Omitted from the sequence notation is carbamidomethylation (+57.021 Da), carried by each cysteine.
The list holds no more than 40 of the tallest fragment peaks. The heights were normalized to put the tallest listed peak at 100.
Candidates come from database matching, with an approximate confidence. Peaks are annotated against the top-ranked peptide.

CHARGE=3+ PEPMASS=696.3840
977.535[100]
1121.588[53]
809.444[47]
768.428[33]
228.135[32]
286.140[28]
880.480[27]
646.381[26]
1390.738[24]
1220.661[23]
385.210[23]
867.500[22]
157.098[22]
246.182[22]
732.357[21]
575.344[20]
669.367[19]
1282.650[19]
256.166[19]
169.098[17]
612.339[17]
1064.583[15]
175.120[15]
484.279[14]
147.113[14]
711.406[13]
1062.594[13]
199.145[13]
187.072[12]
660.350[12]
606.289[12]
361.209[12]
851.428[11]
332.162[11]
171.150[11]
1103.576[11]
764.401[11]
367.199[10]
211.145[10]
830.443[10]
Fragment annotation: 147.113 is y1 +K | 246.182 is y2 +V | 361.209 is y3 +D | 575.344 is y5 +TI | 646.381 is y6 +A | 809.444 is y7 +Y | 880.480 is y8 +A | 977.535 is y9 +P | 1121.588 is y11 +GS | 1220.661 is y12 +V | 157.098 is b2 +GV | 256.166 is b3 +V | 669.367 is b7 | 768.428 is b8 +V | 867.500 is b9 +V | 1103.576 is y11-H2O | 367.199 is b4-NH3 | 169.098 is internal PA | 171.150 is internal VV-CO | 187.072 is internal GE | 199.145 is internal VV | 228.135 is internal VQ | 286.140 is internal VGE | 332.162 is internal PAY | 385.210 is internal VGEV
Matches:
1. GVVQVGEVVVGSPAYATIDVK	99%
PTMs: none | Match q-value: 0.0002 | Stretches of unproven order: G1-V2, Q4-E7, G11-S12, T17-I18

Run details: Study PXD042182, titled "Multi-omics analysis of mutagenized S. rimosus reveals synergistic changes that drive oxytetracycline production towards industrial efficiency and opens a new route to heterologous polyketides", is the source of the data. This one is from Streptomyces rimosus subsp. rimosus. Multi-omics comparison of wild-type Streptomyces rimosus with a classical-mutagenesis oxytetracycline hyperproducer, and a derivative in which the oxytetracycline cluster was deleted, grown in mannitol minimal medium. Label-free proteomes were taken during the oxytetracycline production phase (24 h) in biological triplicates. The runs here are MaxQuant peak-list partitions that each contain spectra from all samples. The sample: material: cells. The proteins underwent trypsin digestion. The experiment used Q Exactive HF as its mass spectrometer. Fragment m/z values are singly charged equivalents where a charge could be assigned, and as recorded otherwise.